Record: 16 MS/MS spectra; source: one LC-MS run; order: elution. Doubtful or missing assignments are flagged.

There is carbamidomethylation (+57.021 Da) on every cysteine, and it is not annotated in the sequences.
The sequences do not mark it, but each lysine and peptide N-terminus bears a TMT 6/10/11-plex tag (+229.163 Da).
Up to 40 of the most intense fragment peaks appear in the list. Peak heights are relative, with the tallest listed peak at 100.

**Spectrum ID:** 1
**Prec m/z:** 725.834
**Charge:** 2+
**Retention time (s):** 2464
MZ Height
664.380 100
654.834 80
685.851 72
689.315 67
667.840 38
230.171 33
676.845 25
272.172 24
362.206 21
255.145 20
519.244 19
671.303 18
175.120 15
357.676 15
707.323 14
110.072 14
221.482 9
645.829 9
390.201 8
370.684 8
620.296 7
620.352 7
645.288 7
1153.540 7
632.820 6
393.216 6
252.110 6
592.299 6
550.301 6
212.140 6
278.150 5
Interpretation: CETS(+79.97)PPPTPR
P(correct): 95%
Stretches of unproven order: P5-T8
Ion assignments:
ion	m/z
y6	664.380
b4-H3PO4	689.315
intact tag	230.171
precursor-H3PO4(2+)	676.845
y2	272.172
a1	362.206
y2-NH3	255.145
b2	519.244
y1	175.120
b1	390.201
b3	620.296
int PPPT	393.216
a3	592.299
y5-NH3	550.301

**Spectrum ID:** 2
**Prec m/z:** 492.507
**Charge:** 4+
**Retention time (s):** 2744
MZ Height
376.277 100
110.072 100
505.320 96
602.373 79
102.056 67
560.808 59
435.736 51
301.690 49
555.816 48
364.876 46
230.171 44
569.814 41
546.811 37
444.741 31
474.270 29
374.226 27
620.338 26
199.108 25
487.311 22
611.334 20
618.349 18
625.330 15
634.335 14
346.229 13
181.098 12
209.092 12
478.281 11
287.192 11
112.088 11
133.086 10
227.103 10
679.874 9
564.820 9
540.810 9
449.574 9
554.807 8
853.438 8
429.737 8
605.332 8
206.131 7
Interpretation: GSTS(+79.97)STRLHEPEK
P(correct): 40%
Alternatives: GST(+79.97)SSTRLHEPEK 25%; GSTSS(+79.97)TRLHEPEK 20%; GSTSST(+79.97)RLHEPEK 10%
Positional isomers that this scan does not fully resolve.
Ion assignments for the leading candidate:
ion	m/z
y1	376.277
imm H	110.072
y2	505.320
y3	602.373
imm E	102.056
y3(2+)	301.690
intact tag	230.171
b9-H3PO4(2+)	569.814
b7-H3PO4(2+)	444.741
b2	374.226
int EP-CO	199.108
y2-H2O	487.311
b10-H3PO4(2+)	634.335
a2	346.229
int EP-H2O	209.092
b1	287.192
imm R-NH3	112.088
int EP	227.103

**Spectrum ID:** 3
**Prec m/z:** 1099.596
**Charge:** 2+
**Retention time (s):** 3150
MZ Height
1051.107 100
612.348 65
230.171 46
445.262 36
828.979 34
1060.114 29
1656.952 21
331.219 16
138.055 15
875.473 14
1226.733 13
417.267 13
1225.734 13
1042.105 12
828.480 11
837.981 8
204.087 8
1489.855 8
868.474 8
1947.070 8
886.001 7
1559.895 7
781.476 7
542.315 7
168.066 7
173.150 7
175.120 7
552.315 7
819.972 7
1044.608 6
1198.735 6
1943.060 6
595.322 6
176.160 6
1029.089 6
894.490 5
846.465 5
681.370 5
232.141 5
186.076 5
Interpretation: TNPPTQKPPS(+79.97)PPVSGR
P(correct): 99%
Stretches of unproven order: P4-Q6, P8-S10, P11-S14
Ion assignments:
ion	m/z
y6	612.348
intact tag	230.171
b2	445.262
b1	331.219
y9-H3PO4	875.473
b7 iso1	1226.733
a2	417.267
b7	1225.734
y14-H3PO4(2+)	828.480
b6	868.474
int PPTQK	781.476
b3	542.315
y1	175.120
y6-NH3	595.322
y7-H3PO4	681.370
y2	232.141

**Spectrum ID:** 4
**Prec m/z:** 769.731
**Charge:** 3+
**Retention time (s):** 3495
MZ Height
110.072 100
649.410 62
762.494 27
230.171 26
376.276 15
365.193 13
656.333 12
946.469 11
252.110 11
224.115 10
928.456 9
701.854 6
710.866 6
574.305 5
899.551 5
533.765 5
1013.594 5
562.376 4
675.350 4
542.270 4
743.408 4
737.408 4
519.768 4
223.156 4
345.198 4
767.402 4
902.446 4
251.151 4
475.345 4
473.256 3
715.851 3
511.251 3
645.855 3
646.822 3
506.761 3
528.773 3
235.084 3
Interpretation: DQTTS(+79.97)TTHINHISSVK
P(correct): 40%
Alternatives: DQTTST(+79.97)THINHISSVK 25%; DQTTSTT(+79.97)HINHISSVK 25%
Positional isomers that this scan does not fully resolve.
Ion assignments for the leading candidate:
ion	m/z
imm H	110.072
y4	649.410
y5	762.494
intact tag	230.171
y1	376.276
int HIN	365.193
b7-H3PO4	946.469
int NH	252.110
int NH-CO	224.115
b3	574.305
y6	899.551
y7	1013.594
y3	562.376
b4	675.350
b8-H3PO4(2+)	542.270
int HI-CO	223.156
b1	345.198
int HI	251.151
y2	475.345
b2	473.256

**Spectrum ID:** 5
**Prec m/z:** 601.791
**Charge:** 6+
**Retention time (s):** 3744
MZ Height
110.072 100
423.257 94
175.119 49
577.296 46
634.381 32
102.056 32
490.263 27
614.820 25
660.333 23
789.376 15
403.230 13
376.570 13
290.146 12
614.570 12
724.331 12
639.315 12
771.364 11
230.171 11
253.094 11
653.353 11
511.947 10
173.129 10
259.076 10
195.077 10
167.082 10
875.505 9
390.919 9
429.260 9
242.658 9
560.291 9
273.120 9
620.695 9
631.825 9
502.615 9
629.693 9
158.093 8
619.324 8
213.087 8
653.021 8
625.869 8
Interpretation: KTPEGRAS(+79.97)PALGSGHHDGSGDSLEM(+15.99)SSLDR
P(correct): 60%
Alternatives: KT(+79.97)PEGRASPALGSGHHDGSGDSLEM(+15.99)SSLDR 30%
Positional isomers that this scan does not fully resolve.
Ion assignments for the leading candidate:
ion	m/z
imm H	110.072
y1	175.119
y5	577.296
b8-H3PO4(2+)	634.381
imm E	102.056
y4	490.263
y6-CH4SO	660.333
y7-CH4SO	789.376
y3	403.230
b6(3+)	376.570
y2	290.146
y6	724.331
intact tag	230.171
int HD	253.094
b10(3+)	511.947
b14-H3PO4(2+)	875.505
y2-NH3	273.120
y1-NH3	158.093

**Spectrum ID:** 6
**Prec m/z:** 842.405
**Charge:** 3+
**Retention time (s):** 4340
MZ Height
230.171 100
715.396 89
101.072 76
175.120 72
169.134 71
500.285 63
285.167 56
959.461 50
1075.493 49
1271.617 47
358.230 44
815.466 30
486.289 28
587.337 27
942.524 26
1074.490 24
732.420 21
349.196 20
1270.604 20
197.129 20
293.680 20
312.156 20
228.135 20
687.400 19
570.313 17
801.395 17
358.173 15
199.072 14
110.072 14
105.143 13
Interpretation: QQTQQVQSPVDSATMS(+79.97)PVER
P(correct): 95%
Alternatives: QQTQQVQSPVDSAT(+79.97)MSPVER 5%
Positional isomers that this scan does not fully resolve.
Stretches of unproven order: Q5-V6, Q7-S16, P17-E19
Ion assignments for the leading candidate:
ion	m/z
intact tag	230.171
b4	715.396
imm Q	101.072
y1	175.120
int PV-CO	169.134
y4	500.285
y9-H3PO4	959.461
y19-H2O(2+)	1075.493
b1	358.230
b2	486.289
b3	587.337
b6	942.524
y10-H3PO4	1074.490
y12-H3PO4	1270.604
int PV	197.129
int PVD	312.156
int QV	228.135
a4	687.400
b3-NH3	570.313
y7-H3PO4	801.395
int QTQ	358.173

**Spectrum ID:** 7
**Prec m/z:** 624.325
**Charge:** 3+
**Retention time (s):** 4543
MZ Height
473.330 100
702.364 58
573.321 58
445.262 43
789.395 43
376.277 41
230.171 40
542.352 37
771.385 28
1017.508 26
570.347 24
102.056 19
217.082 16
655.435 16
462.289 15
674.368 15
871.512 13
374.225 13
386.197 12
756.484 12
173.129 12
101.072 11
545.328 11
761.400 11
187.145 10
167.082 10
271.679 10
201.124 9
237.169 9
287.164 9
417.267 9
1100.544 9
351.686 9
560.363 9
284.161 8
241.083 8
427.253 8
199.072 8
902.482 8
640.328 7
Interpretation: GSAQESLDTIS(+79.97)PK
P(correct): 99%
Stretches of unproven order: G1-S2, T9-I10
Ion assignments:
ion	m/z
y2	473.330
b5	702.364
b4	573.321
b3	445.262
b6	789.395
y1	376.277
intact tag	230.171
y3-H3PO4	542.352
b6-H2O	771.385
b8	1017.508
imm E	102.056
int ES	217.082
y4-H3PO4	655.435
a5	674.368
y6-H3PO4	871.512
b2	374.225
y5-H3PO4	756.484
int SL-CO	173.129
imm Q	101.072
a4	545.328
a6	761.400
y3-H3PO4(2+)	271.679
int SL	201.124
y2(2+)	237.169
a3	417.267
b9-H2O	1100.544
b3-H2O	427.253
int ES-H2O	199.072
b7	902.482
y3	640.328

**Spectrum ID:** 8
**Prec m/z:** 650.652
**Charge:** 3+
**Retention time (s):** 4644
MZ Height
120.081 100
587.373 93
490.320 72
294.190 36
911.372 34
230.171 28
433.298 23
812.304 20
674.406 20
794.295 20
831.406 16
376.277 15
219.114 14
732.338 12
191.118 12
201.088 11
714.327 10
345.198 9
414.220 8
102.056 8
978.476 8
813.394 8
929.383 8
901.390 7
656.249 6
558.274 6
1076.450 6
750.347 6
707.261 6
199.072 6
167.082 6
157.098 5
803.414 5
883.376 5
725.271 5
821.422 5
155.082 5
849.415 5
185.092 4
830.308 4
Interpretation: DS(+79.97)GSSSVFAESPGGK
P(correct): 80%
Alternatives: DSGS(+79.97)SSVFAESPGGK 15%
Positional isomers that this scan does not fully resolve.
Ion assignments for the leading candidate:
ion	m/z
imm F	120.081
y4	587.373
y3	490.320
y4(2+)	294.190
b7-H2O	911.372
intact tag	230.171
y2	433.298
b6-H2O	812.304
y5	674.406
b7-H3PO4	831.406
y1	376.277
int FA	219.114
b6-H3PO4	732.338
int FA-CO	191.118
int AE	201.088
b1	345.198
b2-H3PO4	414.220
imm E	102.056
b8-H3PO4	978.476
b7	929.383
a7	901.390
b4	656.249
b4-H3PO4	558.274
b8	1076.450
int SP-H2O	167.082
int SP-CO	157.098
b5-H2O	725.271
int PG	155.082
int SP	185.092
b6	830.308

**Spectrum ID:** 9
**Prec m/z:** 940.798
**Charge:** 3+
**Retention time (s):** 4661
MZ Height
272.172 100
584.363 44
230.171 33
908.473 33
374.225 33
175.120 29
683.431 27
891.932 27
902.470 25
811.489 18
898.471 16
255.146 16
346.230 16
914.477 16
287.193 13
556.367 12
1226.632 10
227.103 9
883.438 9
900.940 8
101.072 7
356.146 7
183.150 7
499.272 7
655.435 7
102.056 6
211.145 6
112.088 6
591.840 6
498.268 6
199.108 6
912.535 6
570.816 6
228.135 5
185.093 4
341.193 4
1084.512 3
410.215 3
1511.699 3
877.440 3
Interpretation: GSPIVQEPEEASEPKEESS(+79.97)PR
P(correct): 98%
Stretches of unproven order: P3-I4, E7-S19
Ion assignments:
ion	m/z
y2	272.172
b4	584.363
intact tag	230.171
b2	374.225
y1	175.120
b5	683.431
b6	811.489
y2-NH3	255.146
a2	346.230
b1	287.193
a4	556.367
int EP	227.103
imm Q	101.072
int EPE	356.146
int PI-CO	183.150
a5	655.435
imm E	102.056
int PI	211.145
imm R-NH3	112.088
int EP-CO	199.108
y8-H3PO4(2+)	570.816
int VQ	228.135
int SP	185.093
y3-H3PO4	341.193

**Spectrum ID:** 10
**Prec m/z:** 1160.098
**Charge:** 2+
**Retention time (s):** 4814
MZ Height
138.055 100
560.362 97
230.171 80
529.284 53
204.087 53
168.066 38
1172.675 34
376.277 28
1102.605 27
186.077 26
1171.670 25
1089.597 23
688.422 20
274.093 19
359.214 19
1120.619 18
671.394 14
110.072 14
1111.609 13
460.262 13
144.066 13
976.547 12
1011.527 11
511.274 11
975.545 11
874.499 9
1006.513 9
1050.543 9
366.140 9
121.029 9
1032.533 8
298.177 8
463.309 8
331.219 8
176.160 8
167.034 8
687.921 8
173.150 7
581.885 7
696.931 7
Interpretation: ETS(+79.97)PISSHPVTWQPSK
P(correct): 85%
Alternatives: ETSPIS(+79.97)SHPVTWQPSK 5%
Positional isomers that this scan does not fully resolve.
Stretches of unproven order: S3-H8, P9-V10
Ion assignments for the leading candidate:
ion	m/z
y3	560.362
intact tag	230.171
b3-H3PO4	529.284
y8 iso1	1172.675
y1	376.277
y8	1171.670
y4	688.422
b1	359.214
y4-NH3	671.394
imm H	110.072
b2	460.262
y6 iso1	976.547
y6	975.545
y5	874.499
b8-H3PO4	1050.543
int PIS	298.177
y2	463.309
a1	331.219

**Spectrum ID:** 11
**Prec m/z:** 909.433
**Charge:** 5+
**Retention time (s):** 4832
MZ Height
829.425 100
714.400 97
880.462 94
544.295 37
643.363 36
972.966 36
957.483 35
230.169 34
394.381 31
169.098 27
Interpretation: QADVADQQTTELPAENGETENQSPASEEEKEAKS(+79.97)D
P(correct): 25%
Alternatives: QADVADQQTTELPAENGETENQSPAS(+79.97)EEEKEAKSD 25%; QADVADQQTTELPAENGETENQS(+79.97)PASEEEKEAKSD 5%
Positional isomers that this scan does not fully resolve.
Ion assignments for the leading candidate:
ion	m/z
b6	829.425
b5	714.400
y12-H3PO4(2+)	880.462
b3	544.295
b4	643.363
y13(2+)	972.966
b7	957.483
intact tag	230.169
int PA	169.098

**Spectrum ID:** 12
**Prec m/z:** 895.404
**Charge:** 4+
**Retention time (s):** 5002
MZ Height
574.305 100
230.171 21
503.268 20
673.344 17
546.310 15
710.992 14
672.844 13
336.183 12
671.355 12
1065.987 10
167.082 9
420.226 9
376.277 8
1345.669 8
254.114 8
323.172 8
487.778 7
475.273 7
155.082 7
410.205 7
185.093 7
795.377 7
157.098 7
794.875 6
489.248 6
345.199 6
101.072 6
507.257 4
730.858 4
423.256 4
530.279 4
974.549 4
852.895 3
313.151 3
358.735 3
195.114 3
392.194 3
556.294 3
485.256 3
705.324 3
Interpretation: DGTAPPPQSPSSPGSGQDEDWS(+79.97)DEESPRK
P(correct): 80%
Ion assignments:
ion	m/z
b4	574.305
intact tag	230.171
b3	503.268
y9-H3PO4(2+) iso1	673.344
a4	546.310
y9-H3PO4(2+)	672.844
b5	671.355
int SP-H2O	167.082
int PPPQ	420.226
y1	376.277
int PPQ	323.172
y6(2+)	487.778
a3	475.273
int PG	155.082
int PPQS	410.205
int SP	185.093
y11-H3PO4(2+) iso1	795.377
int SP-CO	157.098
y11-H3PO4(2+)	794.875
b1	345.199
imm Q	101.072
int PPPQS	507.257
y5(2+)	423.256
y6	974.549
int PQS	313.151
y4(2+)	358.735
int PP	195.114
b4-H2O	556.294
b3-H2O	485.256

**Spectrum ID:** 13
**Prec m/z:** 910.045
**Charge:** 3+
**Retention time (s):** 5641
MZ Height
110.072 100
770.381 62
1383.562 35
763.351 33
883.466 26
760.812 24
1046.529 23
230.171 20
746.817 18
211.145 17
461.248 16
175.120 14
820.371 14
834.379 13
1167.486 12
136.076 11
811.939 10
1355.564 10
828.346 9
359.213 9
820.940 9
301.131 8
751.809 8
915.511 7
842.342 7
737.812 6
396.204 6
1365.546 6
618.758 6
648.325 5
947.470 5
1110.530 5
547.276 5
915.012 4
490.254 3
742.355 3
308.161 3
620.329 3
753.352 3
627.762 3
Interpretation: EMGTDGYS(+79.97)DSEHYLPM(+15.99)EGQTR
P(correct): 60%
Alternatives: EMGTDGYSDS(+79.97)EHYLPM(+15.99)EGQTR 40%
Positional isomers that this scan does not fully resolve.
Ion assignments for the leading candidate:
ion	m/z
imm H	110.072
y7-CH4SO	770.381
b11-H3PO4	1383.562
b5	763.351
y8-CH4SO	883.466
b12-H3PO4(2+)	760.812
y9-CH4SO	1046.529
intact tag	230.171
int LP	211.145
y4	461.248
y1	175.120
b6	820.371
y7	834.379
b9-H3PO4	1167.486
imm Y	136.076
b1	359.213
int HY	301.131
b13-H3PO4(2+)	842.342
b4	648.325
y8	947.470
y9	1110.530
b3	547.276
b2	490.254
a4	620.329

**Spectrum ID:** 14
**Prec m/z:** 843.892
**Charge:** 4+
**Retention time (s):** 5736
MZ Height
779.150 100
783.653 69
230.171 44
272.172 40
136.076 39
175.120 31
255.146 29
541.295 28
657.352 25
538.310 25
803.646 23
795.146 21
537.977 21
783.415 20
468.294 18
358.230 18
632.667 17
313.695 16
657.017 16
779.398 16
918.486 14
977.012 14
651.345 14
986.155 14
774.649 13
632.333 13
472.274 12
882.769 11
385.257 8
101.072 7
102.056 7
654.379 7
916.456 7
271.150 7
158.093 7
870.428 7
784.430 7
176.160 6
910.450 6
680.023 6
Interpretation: QNS(+79.97)LEYM(+15.99)DQNDDRLKSEADT(+79.97)LPR
P(correct): 70%
Alternatives: QNS(+79.97)LEYM(+15.99)DQNDDRLKS(+79.97)EADTLPR 15%
Positional isomers that this scan does not fully resolve.
Ion assignments for the leading candidate:
ion	m/z
intact tag	230.171
y2	272.172
imm Y	136.076
y1	175.120
y2-NH3	255.146
b3-H3PO4	541.295
b5-H3PO4	783.415
y4-H3PO4	468.294
b1	358.230
b2	472.274
y3	385.257
imm Q	101.072
imm E	102.056
b4-H3PO4	654.379
y1-NH3	158.093
y8-H3PO4	870.428

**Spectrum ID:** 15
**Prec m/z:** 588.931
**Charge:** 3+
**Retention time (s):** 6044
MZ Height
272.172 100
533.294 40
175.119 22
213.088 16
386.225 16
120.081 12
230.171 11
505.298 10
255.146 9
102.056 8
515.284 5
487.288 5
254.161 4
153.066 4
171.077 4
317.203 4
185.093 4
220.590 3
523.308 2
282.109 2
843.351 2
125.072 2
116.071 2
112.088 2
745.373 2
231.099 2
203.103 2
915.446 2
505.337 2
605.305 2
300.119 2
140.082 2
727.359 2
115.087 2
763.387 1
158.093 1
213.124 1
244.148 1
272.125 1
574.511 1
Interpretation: SS(+79.97)FPDSTEAFDPR
P(correct): 95%
Stretches of unproven order: S2-D5, S6-E8, A9-D11
Ion assignments:
ion	m/z
y2	272.172
b3-H3PO4	533.294
y1	175.119
int PD	213.088
b2-H3PO4	386.225
imm F	120.081
intact tag	230.171
y2-NH3	255.146
imm E	102.056
y2-H2O	254.161
b1	317.203
int PD-CO	185.093
int PDS-H2O	282.109
b5	843.351
imm R-NH3	112.088
b5-H3PO4	745.373
int TE	231.099
int TE-CO	203.103
y5	605.305
int PDS	300.119
y1-NH3	158.093

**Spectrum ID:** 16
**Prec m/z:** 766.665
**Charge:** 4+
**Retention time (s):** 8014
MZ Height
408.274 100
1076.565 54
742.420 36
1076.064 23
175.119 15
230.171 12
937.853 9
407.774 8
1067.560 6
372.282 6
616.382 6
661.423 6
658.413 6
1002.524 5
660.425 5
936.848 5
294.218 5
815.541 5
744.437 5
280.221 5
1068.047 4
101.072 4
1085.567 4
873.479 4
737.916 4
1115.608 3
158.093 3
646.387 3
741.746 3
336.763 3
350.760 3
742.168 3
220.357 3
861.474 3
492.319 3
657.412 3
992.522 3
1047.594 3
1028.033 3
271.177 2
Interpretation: KLDPAQSAS(+79.97)RENLLEEQGSIALR
P(correct): 45%
Alternatives: KLDPAQS(+79.97)ASRENLLEEQGSIALR 45%
Positional isomers that this scan does not fully resolve.
Ion assignments for the leading candidate:
ion	m/z
b3(2+)	408.274
y20-H3PO4(2+) iso1	1076.565
y20-H3PO4(2+)	1076.064
y1	175.119
intact tag	230.171
y6	616.382
y9	1002.524
b1(2+)	294.218
b3	815.541
y7	744.437
imm Q	101.072
y8	873.479
y10	1115.608
y1-NH3	158.093
b2(2+)	350.760
precursor-H3PO4(4+)	742.168
b5(2+)	492.319
y2-NH3	271.177

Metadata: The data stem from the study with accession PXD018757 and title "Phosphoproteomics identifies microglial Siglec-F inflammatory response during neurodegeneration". Sample organism: Mus musculus. Phosphoproteomics of mouse models of neurodegeneration (CK-p25, 5XFAD, Tau P301S) in hippocampus and cortex, compared with wild-type or control mice. TMT-multiplexed peptides were enriched for phosphotyrosine, MAPK/CDK substrate motifs or global phosphopeptides. Recorded for this sample: method: TMT labelled, phosphopeptide enrichment, LC-MS/MS. enzyme=trypsin. Tandem mass spectra were obtained by HCD.